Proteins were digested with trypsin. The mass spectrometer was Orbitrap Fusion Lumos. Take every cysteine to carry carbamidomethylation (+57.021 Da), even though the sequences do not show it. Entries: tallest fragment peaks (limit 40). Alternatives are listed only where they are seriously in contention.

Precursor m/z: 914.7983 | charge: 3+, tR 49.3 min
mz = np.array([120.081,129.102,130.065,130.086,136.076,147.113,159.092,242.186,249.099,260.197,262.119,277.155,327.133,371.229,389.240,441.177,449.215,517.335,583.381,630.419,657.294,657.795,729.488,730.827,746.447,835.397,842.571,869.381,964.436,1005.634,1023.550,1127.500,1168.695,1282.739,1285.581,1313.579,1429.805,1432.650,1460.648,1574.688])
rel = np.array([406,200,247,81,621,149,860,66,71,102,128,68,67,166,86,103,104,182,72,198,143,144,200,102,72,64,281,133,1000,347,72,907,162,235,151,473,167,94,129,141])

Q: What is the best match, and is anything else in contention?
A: EYRPTTTDYWFNYYLVLKEIK 0.99

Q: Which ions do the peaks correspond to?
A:
immonium F	120.081
y1-H2O	129.102
y1-NH3	130.086
immonium Y	136.076
y1	147.113
immonium W	159.092
y2-H2O	242.186
y2	260.197
FN internal	262.119
YL internal	277.155
YY internal	327.133
y3-H2O	371.229
y3	389.240
NYY internal	441.177
b3	449.215
y4	517.335
y5	630.419
b10++	657.294
b10++ M+1	657.795
y6	729.488
b11++	730.827
y7	842.571
b13++	869.381
b8	964.436
y8	1005.634
b9	1127.500
y9	1168.695
y10	1282.739
a10	1285.581
b10	1313.579
y11	1429.805
a11	1432.650
b11	1460.648
b12	1574.688

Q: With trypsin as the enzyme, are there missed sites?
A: 1 (after K18).

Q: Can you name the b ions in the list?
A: b3, b8, b9, b10, b11, b12 and b13.

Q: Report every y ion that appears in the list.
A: y1, y2, y3, y4, y5, y6, y7, y8, y9, y10 and y11.